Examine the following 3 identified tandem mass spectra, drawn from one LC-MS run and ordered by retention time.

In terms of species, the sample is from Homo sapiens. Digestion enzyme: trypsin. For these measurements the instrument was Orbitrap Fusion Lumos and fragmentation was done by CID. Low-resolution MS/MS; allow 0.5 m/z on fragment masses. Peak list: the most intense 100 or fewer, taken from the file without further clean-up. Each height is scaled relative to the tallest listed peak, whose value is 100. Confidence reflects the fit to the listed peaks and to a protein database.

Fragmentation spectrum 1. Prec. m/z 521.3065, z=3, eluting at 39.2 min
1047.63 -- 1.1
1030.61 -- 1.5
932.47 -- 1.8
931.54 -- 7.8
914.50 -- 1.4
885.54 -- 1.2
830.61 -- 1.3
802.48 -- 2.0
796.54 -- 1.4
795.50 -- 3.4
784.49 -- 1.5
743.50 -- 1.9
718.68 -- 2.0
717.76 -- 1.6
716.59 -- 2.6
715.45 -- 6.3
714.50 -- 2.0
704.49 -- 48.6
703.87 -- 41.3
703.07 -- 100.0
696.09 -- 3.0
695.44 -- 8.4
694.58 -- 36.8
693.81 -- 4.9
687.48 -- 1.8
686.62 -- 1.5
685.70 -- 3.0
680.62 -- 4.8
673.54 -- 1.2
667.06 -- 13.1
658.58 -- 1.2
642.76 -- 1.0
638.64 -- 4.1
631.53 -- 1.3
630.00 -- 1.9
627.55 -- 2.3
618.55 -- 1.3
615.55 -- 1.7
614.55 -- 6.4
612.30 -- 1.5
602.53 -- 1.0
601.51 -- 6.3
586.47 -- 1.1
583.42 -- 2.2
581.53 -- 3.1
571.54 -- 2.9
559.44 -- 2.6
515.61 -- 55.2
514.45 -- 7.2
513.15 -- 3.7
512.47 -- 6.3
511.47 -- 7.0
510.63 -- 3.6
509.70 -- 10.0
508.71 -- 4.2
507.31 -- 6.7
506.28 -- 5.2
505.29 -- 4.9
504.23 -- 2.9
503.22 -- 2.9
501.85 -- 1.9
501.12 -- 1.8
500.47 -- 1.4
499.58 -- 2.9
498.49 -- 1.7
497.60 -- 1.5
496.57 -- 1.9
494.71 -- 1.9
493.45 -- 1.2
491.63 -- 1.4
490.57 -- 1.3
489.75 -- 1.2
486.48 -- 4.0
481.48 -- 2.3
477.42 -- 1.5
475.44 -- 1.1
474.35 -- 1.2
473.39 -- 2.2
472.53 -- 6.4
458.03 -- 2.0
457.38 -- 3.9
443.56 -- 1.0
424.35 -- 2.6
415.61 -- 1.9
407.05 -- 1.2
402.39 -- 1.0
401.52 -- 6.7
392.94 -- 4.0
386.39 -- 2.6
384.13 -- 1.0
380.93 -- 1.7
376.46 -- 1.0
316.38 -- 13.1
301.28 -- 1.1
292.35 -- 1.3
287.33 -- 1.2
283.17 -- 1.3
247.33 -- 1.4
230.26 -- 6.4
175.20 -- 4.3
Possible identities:
1. [TMT6plex]-GNLSNSEVK[TMT6plex]R [99%]
Monoisotopic mass: 1560.8989 Da
Peak assignments: 175.20 -> y(1), 316.38 -> y(3)++, 424.35 -> y(5)++, 481.48 -> y(6)++, 581.53 -> y(8)++, 638.64 -> y(9)++, 601.51 -> b(4), 715.45 -> b(5), 802.48 -> b(6), 931.54 -> b(7), 694.58 -> b(9)++, 614.55 -> y(3)-NH3, 583.42 -> b(4)-H2O, 486.48 -> a(3), 602.53 -> b(4) iso1, 615.55 -> y(3)-NH3 iso1, 716.59 -> b(5) iso1, 932.47 -> b(7) iso1

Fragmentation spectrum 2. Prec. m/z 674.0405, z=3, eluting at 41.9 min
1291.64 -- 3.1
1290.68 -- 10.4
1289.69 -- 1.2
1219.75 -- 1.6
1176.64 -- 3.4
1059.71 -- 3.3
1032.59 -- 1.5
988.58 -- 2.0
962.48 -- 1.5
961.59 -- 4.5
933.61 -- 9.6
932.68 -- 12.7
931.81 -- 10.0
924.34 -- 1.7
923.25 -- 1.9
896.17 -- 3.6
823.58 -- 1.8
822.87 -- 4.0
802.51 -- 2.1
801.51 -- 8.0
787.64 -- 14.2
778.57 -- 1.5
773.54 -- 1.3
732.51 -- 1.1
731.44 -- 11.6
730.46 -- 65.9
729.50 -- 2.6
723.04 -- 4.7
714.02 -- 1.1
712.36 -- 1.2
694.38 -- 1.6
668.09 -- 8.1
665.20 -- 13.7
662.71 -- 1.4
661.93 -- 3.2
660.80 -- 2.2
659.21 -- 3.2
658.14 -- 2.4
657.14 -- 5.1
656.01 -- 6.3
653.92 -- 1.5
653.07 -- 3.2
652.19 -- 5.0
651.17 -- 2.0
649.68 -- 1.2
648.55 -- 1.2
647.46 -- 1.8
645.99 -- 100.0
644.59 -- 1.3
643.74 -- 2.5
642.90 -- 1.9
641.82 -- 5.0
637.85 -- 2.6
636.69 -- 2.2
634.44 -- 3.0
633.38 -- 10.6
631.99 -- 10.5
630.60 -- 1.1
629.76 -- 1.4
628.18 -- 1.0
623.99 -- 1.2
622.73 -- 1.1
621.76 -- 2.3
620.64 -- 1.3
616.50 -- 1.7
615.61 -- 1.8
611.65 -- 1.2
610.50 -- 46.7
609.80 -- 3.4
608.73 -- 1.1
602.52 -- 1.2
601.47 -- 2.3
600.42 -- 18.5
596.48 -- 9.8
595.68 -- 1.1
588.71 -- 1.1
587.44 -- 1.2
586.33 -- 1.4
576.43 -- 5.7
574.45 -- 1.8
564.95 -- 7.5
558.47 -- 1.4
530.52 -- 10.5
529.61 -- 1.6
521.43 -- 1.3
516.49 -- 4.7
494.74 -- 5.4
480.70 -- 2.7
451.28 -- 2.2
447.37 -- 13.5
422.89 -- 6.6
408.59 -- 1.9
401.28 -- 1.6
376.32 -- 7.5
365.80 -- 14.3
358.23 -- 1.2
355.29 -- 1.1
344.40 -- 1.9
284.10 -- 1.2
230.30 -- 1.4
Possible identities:
1. [TMT6plex]-K[TMT6plex]GAEGSAC[Carbamidomethyl]APGEAK[TMT6plex] [99%]
Monoisotopic mass: 2019.1028 Da
Peak assignments: 376.32 -> y(1), 447.37 -> y(2), 576.43 -> y(3), 633.38 -> y(4), 730.46 -> y(5), 365.80 -> y(5)++, 801.51 -> y(6), 961.59 -> y(7), 1176.64 -> y(10), 422.89 -> b(4)++, 451.28 -> b(5)++, 494.74 -> b(6)++, 1059.71 -> b(7), 530.52 -> b(7)++, 610.50 -> b(8)++, 1290.68 -> b(9), 645.99 -> b(9)++, 723.04 -> b(11)++, 787.64 -> b(12)++, 822.87 -> b(13)++, 668.09 -> p-H2O+++, 634.44 -> y(4) iso1, 731.44 -> y(5) iso1, 802.51 -> y(6) iso1, 962.48 -> y(7) iso1, 1291.64 -> b(9) iso1

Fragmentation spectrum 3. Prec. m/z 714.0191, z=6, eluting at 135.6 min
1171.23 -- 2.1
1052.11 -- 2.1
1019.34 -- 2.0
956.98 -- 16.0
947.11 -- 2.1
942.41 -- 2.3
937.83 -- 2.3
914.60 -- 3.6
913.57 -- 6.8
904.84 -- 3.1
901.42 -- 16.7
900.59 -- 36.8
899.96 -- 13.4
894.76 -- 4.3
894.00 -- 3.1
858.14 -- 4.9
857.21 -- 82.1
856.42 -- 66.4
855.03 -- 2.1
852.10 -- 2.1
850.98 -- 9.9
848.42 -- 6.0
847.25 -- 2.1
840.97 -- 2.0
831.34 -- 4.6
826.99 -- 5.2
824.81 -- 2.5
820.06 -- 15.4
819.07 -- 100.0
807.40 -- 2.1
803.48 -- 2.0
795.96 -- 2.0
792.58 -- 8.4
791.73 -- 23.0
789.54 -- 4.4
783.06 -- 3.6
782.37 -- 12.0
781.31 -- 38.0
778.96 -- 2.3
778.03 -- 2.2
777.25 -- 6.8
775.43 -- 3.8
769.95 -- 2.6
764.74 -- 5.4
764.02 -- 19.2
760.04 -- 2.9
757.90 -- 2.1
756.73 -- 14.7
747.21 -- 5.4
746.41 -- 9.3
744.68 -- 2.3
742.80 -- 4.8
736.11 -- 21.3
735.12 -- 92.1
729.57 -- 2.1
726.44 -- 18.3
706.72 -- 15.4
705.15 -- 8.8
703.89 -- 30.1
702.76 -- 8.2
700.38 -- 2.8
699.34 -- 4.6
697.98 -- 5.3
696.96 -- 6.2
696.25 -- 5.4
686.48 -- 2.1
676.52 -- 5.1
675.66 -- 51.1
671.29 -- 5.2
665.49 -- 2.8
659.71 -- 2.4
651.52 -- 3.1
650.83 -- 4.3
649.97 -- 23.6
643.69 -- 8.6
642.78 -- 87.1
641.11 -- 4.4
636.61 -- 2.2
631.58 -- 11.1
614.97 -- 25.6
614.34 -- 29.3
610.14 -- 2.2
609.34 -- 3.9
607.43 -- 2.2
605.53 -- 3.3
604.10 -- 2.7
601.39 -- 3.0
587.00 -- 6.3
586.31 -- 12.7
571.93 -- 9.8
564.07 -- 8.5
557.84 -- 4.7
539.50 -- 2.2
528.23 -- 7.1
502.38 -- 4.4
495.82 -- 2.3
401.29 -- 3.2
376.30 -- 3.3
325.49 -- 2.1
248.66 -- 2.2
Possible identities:
1. [TMT6plex]-AQPNHDPNTHHC[Carbamidomethyl]LC[Carbamidomethyl]GADADLIMLGLATHEPNFTIIR [90%]
Monoisotopic mass: 4278.0724 Da
Peak assignments: 502.38 -> y(4), 564.07 -> y(9)++, 614.34 -> y(10)++, 649.97 -> y(11)++, 706.72 -> y(12)++, 735.12 -> y(13)++, 791.73 -> y(14)++, 857.21 -> y(15)++, 781.31 -> b(19)+++, 819.07 -> b(20)+++, 856.42 -> b(21)+++, 746.41 -> y(6)-NH3